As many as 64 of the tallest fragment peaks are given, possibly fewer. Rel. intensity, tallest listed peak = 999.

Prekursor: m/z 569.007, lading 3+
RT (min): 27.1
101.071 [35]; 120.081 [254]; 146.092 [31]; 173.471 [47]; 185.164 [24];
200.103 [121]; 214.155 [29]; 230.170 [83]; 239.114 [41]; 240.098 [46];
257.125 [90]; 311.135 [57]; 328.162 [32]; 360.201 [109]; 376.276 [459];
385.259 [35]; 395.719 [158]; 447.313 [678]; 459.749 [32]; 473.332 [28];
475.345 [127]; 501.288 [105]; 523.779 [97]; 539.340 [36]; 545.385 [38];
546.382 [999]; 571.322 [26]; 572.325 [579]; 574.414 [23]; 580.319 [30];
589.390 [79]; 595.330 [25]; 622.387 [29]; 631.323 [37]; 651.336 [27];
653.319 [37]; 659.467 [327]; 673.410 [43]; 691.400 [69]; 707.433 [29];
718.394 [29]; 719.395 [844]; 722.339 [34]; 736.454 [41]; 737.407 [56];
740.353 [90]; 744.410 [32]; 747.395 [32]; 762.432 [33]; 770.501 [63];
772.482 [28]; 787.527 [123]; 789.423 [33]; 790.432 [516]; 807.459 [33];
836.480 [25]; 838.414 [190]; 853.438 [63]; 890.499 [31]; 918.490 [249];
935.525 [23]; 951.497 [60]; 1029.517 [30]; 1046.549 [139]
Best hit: [TMT6plex]-AAEAFAQQIVAK[TMT6plex]
Probability: 99%
PTMs: a TMT 6/10/11-plex tag on the N-terminus and a TMT 6/10/11-plex tag on K12 | Calculated mass: 1703.9976 Da | Bond coverage: 9 of 11
Peaks accounted for:
101.071,Q immonium
120.081,F immonium
200.103,AQ internal
230.170,whole tag
257.125,QQ internal
328.162,AQQ internal
376.276,y1
447.313,y2
501.288,b3
546.382,y3
572.325,b4
659.467,y4
691.400,a5
719.395,b5
762.432,a6
770.501,y5-17
787.527,y5
790.432,b6
890.499,a7
918.490,b7
1029.517,b8-17
1046.549,b8

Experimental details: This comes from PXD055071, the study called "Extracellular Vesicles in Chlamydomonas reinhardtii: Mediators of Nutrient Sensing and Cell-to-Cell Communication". organism=Chlamydomonas reinhardtii. Sample details: material: extracellular vesicles from culture medium. The proteins had been digested by trypsin. Recorded with HCD fragmentation (instrument: Orbitrap Fusion).